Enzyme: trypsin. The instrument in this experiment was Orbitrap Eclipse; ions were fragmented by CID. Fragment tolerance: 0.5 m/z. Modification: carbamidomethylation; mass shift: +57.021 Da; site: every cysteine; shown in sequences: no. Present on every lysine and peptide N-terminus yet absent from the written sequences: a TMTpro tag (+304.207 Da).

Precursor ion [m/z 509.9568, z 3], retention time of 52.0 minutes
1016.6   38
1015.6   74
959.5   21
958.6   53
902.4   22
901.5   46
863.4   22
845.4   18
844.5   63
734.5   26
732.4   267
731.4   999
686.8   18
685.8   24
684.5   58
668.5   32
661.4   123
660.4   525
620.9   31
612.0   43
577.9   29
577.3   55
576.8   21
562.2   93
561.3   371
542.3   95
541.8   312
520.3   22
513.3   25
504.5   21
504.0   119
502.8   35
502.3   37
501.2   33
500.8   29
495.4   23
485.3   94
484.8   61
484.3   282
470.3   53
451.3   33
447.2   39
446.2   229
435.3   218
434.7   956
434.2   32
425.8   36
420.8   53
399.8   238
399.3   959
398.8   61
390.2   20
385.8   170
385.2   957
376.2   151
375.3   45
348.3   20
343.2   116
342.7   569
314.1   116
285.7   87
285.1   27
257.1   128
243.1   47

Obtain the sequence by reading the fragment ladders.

The precursor at m/z 509.9568, charge 3+, has a neutral mass of 1526.849 Da.

In the y series, reading runs from the C-terminus and begins at water plus a proton (19.018):
y? 375.3: +356.3 = a gap, not read here
y? 446.2: +70.9 = A
y? 561.3: +115.1 = D
y? 660.4: +99.1 = V
y? 731.4: +71.0 = A
y? 844.5: +113.1 = L/I
y? 901.5: +57.0 = G
y? 958.6: +57.1 = G
y? 1015.6: +57.0 = G
Remaining mass between the last y ion and MH+: 512.3 = possibly A + H, after taking off the terminal +304.21

From the N-terminus, the b series, with one proton (1.007) as its origin:
b1 376.2: +375.2 = A with the terminal +304.21
b2 513.3: +137.1 = H
b? 684.5: +171.2 = possibly G + N

From these steps alone: AHGGGLAVDA[356.3]. I and L are not distinguished.

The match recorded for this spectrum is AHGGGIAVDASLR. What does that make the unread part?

356.3: SLR, 356.217 by calculation
Peptide mass: 1526.849 Da (calculated).

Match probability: 0.99
Fragment assignments: 257.1 = b2^2+, 285.7 = b3^2+, 314.1 = b4^2+, 342.7 = b5^2+, 348.3 = a1, 375.3 = y3, 376.2 = b1, 385.2 = y12^3+, 399.3 = b6^2+, 434.7 = b7^2+, 446.2 = y4, 447.2 = y4 M+1, 451.3 = y9^2+, 484.3 = b8^2+, 504.0 = prec-H2O^3+, 513.3 = b2, 541.8 = b9^2+, 561.3 = y5, 562.2 = y5 M+1, 576.8 = y12^2+, 620.9 = b11^2+, 660.4 = y6, 661.4 = y6 M+1, 684.5 = b5, 731.4 = y7, 732.4 = y7 M+1, 844.5 = y8, 845.4 = y8 M+1, 901.5 = y9, 902.4 = y9 M+1, 958.6 = y10, 959.5 = y10 M+1, 1015.6 = y11, 1016.6 = y11 M+1